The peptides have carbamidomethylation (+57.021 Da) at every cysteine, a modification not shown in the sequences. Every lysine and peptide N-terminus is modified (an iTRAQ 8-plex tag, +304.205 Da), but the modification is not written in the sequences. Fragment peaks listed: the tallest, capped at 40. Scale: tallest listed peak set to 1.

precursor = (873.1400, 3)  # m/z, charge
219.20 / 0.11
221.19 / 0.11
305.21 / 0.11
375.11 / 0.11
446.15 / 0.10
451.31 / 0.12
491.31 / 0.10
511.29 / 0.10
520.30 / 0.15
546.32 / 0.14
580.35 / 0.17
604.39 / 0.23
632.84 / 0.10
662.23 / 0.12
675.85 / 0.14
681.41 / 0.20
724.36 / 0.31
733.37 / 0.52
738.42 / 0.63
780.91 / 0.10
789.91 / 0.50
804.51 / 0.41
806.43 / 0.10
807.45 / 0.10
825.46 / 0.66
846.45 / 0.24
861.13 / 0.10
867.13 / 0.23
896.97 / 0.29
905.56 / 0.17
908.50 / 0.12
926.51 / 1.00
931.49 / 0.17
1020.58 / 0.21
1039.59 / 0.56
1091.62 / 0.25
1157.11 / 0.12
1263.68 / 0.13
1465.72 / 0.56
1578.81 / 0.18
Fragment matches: 375.11 (int. GDSD) | 491.31 (b2) | 511.29 (y7-H2O++) | 520.30 (y7++) | 580.35 (y2) | 604.39 (b3) | 681.41 (y3) | 738.42 (y4) | 804.51 (b5) | 807.45 (y5-H2O) | 825.46 (y5) | 867.13 (precursor-H2O+++) | 905.56 (b6) | 908.50 (y6-H2O) | 926.51 (y6) | 1020.58 (b7) | 1039.59 (y7) | 1091.62 (b8) | 1263.68 (b10) | 1465.72 (b12) | 1578.81 (b13)
Possible identities:
#1 SVLSITDAGDSDILTSGTKE (99%)
Modified residues: only the fixed ones; Elemental formula: C97[13C]14H189N27[15N]2O42; Theoretical neutral mass: 2616.3955 Da; Error: +1.0 ppm; Intensity explained: 64%; Cleavages seen: 14 of 19; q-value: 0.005; Protein: Ribosomal protein eL8/eL30/eS12/Gadd45 domain-containing protein (PTTT1_LOCUS45542, A0A8J9X7X1); Position in protein: 85-104; Specificity: one end was not made by the enzyme; Residues the ladder does not order: S1-V2, S4-I5, G9-D10, S11-D12, K19-E20

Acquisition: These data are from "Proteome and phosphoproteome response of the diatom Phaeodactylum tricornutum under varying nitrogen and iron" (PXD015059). Sample: Phaeodactylum tricornutum. The sample: material: cells. The proteins had been digested by trypsin. For these measurements the instrument was LTQ Orbitrap Velos.